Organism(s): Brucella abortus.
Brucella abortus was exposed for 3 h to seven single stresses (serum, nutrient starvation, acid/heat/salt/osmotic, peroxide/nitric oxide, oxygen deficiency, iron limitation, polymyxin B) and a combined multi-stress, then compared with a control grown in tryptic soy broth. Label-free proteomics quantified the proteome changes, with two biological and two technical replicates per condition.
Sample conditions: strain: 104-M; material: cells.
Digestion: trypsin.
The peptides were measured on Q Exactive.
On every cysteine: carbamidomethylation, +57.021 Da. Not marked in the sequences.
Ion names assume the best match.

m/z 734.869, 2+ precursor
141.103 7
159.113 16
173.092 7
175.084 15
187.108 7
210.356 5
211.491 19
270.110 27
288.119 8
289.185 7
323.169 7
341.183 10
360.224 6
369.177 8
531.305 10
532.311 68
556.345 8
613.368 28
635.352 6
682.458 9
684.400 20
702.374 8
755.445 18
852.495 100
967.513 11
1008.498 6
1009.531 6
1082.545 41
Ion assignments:
y3+ 289.185
y4+ 360.224
y6+ 556.345
y7+ 613.368
y8+ 684.400
y9+ 755.445
y10+ 852.495
y11+ 967.513
y12+ 1082.545
b3+ 288.119
b3-H2O+ 270.110
b4-H2O+ 369.177
a2+ 173.092
internal-SV-CO 159.113
internal-SV 187.108
Suggested sequence: EASVDDPAAGPVAAAK (confidence 99%)
PTMs: none | Bond coverage: 10 of 15 | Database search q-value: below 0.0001 | Protein match: peptidoglycan lytic exotransglycosylase (BruAb1_2050, Q57AI3) | Protein positions: 264-279 | Species: Brucella abortus